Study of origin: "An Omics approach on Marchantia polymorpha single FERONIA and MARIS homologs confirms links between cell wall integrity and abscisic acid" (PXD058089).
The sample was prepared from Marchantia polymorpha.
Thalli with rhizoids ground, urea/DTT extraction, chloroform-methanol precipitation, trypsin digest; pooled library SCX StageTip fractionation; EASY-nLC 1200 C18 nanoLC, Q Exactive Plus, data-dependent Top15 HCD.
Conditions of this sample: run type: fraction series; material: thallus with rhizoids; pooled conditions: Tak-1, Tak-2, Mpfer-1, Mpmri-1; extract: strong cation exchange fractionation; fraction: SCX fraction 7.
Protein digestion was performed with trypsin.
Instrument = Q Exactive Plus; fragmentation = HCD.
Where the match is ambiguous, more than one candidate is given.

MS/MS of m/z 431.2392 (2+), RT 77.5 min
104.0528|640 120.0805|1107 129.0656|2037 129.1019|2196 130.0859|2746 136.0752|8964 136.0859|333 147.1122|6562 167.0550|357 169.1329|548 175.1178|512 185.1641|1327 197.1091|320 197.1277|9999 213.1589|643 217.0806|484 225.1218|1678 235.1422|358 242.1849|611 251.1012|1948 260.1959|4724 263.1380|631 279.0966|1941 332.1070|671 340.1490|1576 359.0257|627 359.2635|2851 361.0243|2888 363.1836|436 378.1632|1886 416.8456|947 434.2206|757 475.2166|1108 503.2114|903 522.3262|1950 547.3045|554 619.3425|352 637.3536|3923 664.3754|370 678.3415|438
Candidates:
* (-17.03)-QIDYVIK	very high
Elemental formula: C41H64N8O12
Calculated monoisotopic mass: 860.4644 Da
Precursor mass error: -0.6 ppm
Explained intensity: 81%
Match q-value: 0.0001
Peak identities:
104.0528|640 [none] 120.0805|1107 [none] 129.0656|2037 [none] 129.1019|2196 [y1-H2O] 130.0859|2746 [y1-NH3] 136.0752|8964 [imm. Y] 136.0859|333 [none] 147.1122|6562 [y1] 167.0550|357 [none] 169.1329|548 [none] 175.1178|512 [none] 185.1641|1327 [internal VI-CO] 197.1091|320 [none] 197.1277|9999 [a2] 213.1589|643 [internal VI] 217.0806|484 [none] 225.1218|1678 [b2] 235.1422|358 [internal YV-CO] 242.1849|611 [y2-H2O] 251.1012|1948 [internal DY-CO] 260.1959|4724 [y2] 263.1380|631 [internal YV] 279.0966|1941 [internal DY] 332.1070|671 [none] 340.1490|1576 [b3] 359.0257|627 [none] 359.2635|2851 [y3] 361.0243|2888 [none] 363.1836|436 [none] 378.1632|1886 [internal DYV] 416.8456|947 [none] 434.2206|757 [none] 475.2166|1108 [a4] 503.2114|903 [b4] 522.3262|1950 [y4] 547.3045|554 [none] 619.3425|352 [y5-H2O] 637.3536|3923 [y5] 664.3754|370 [none] 678.3415|438 [none]